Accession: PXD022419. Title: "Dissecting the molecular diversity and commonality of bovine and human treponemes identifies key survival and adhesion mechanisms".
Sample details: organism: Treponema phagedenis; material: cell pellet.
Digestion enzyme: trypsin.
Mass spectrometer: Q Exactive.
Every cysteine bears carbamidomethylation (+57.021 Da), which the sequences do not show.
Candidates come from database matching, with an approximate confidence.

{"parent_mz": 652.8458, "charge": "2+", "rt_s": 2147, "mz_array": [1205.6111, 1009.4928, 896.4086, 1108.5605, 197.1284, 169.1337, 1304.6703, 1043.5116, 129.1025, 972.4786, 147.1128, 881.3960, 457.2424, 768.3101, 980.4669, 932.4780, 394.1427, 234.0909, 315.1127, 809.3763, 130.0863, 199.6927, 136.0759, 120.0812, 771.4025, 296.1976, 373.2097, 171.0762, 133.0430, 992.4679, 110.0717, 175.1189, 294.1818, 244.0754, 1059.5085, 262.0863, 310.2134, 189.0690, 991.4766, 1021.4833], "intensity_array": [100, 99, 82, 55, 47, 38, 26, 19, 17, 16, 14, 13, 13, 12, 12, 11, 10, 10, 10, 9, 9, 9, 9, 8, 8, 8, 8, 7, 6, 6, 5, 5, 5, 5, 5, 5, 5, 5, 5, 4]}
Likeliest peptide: unassigned